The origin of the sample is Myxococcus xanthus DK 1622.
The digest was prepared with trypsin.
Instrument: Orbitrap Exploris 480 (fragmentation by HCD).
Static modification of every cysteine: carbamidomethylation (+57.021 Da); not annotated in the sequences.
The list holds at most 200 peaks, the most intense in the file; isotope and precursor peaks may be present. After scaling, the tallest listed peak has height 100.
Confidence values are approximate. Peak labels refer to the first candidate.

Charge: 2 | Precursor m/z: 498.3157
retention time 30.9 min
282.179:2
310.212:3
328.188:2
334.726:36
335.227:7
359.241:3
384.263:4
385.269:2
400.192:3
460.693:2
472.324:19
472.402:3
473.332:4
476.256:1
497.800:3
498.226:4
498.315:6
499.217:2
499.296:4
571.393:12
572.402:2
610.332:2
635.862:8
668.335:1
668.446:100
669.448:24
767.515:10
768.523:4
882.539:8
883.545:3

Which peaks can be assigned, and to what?
668.446	y(6)
334.726	y(6)++
669.448	y(6) isotope
472.324	y(4)
571.393	y(5)
767.515	y(7)
882.539	y(8)
335.227	y(6)++ isotope
498.315	precursor++
384.263	y(7)++
473.332	y(4) isotope
768.523	y(7) isotope
310.212	internal PVL
359.241	y(3)
883.545	y(8) isotope
328.188	b(3)
572.402	y(5) isotope

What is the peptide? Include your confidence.
LDVPVLLAR, probability 0.99

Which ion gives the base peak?
mz=668.446; ion=y(6); description=the last 6 residues (PVLLAR), charge 1+

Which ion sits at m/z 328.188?
That peak, m/z 328.188, is b(3): the first 3 residues (LDV), charge 1+.

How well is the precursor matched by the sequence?
With a calculated m/z of 498.3160, the error comes to -0.7 ppm.

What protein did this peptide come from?
Nucleotidyltransferase family protein (MXAN_1047, Q1DDG5), residues 270 to 278.